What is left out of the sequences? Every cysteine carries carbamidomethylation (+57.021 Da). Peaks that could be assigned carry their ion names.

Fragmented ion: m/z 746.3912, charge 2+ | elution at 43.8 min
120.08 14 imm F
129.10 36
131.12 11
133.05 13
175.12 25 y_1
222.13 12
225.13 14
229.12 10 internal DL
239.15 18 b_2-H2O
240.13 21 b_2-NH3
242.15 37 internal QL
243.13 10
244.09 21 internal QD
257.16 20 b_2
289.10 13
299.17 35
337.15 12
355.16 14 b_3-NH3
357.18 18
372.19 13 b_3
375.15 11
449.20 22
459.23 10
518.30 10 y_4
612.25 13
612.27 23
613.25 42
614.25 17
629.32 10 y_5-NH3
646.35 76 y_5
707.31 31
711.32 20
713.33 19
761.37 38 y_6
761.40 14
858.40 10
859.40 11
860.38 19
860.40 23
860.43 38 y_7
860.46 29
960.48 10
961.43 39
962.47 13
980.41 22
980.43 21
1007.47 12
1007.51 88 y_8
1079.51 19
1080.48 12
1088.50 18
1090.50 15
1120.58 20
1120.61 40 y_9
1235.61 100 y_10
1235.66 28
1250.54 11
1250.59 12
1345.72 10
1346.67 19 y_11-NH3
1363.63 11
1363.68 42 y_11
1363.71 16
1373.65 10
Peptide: KQDLFVDQLTER
Confidence: 0.99
Modifications: none
Calculated mass: 1490.7729 Da
Matched intensity: 45%
Bonds covered: 9 of 11
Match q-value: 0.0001
Protein: Coiled-coil domain-containing protein 40 (Ccdc40, Q8BI79)
Protein positions: 488-499
Taxon: Mus musculus
Residues whose order the peaks leave open: L9-E11

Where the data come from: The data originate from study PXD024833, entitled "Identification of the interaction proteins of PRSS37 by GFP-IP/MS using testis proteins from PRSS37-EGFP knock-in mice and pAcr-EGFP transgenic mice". The biological source of the sample is Mus musculus. The sample: material: testis; genotype: PRSS37-EGFP knock-in heterozygous; extract: anti-GFP immunoprecipitation. The proteins were cleaved with trypsin. The mass spectrometer used for acquisition was TripleTOF 5600.